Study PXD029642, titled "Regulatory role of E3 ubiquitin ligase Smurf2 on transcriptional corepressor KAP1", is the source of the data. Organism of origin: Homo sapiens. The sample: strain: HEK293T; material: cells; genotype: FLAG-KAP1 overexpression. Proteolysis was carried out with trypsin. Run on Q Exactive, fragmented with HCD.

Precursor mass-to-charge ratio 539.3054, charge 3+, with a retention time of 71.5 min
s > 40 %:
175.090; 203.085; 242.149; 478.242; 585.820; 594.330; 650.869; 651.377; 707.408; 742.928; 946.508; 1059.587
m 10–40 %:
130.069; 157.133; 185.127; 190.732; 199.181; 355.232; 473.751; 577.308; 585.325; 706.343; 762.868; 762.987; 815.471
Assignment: MAILQIMK[Formyl]ELNKR
Match probability: 0.50
Also possible: MAILQIMKELNK[Formyl]R (confidence 0.30); none of these (confidence 0.20)
Positional isomers that this scan does not fully resolve.
Protein's organism: Homo sapiens
Peak annotations (first sequence): internal-AI-CO (157.133); a_2 (175.090); internal-AI (185.127); b_2 (203.085); internal-LQ (242.149); internal-ILQ (355.232); y_7²⁺ (473.751); y_9-H2O²⁺ (585.325); y_9-NH3²⁺ (585.820); y_9²⁺ (594.330); y_10²⁺ (650.869); y_11²⁺ (707.408); y_12²⁺ (742.928); y_6 (815.471); y_7 (946.508); y_8 (1059.587)